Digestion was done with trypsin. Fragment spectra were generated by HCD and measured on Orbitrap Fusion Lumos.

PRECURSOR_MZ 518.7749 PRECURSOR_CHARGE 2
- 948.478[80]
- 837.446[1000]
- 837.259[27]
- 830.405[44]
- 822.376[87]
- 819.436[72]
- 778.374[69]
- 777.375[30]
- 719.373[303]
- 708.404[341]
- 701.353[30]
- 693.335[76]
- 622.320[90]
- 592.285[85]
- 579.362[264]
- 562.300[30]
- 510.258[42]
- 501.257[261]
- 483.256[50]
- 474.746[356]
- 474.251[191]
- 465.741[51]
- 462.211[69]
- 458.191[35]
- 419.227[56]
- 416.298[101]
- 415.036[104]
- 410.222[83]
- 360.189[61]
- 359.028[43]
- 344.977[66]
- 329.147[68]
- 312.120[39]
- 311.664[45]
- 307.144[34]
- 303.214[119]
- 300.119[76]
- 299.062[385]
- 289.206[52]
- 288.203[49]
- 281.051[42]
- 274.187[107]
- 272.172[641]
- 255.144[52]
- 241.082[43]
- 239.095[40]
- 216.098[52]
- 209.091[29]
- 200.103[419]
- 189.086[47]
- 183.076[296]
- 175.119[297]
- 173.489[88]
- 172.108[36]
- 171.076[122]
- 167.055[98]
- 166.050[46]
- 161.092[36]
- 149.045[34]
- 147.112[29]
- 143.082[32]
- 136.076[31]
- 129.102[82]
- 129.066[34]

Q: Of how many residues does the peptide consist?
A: Peptide length = 8 residues.

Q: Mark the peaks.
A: 175.119 [y1] | 303.214 [y2] | 416.298 [y3] | 579.362 [y4] | 708.404 [y5] | 837.446 [y6] | 419.227 [y6++] | 483.256 [y7++] | 200.103 [b2] | 329.147 [b3] | 458.191 [b4] | 819.436 [y6-H2O] | 410.222 [y6-H2O++] | 948.478 [y7-NH3] | 474.251 [y7-H2O++] | 474.746 [y7-NH3++] | 183.076 [b2-NH3] | 312.120 [b3-NH3] | 172.108 [a2] | 510.258 [prec-NH3++] | 136.076 [imm. Y]

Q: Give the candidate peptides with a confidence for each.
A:
1. AQEEYIKR 99%

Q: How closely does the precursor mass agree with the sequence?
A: Since the calculated m/z is 518.7747, the error works out to +0.3 ppm.

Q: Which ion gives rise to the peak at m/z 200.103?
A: The identity of the m/z 200.103 peak is b2: the first 2 residues (AQ), charge 1+.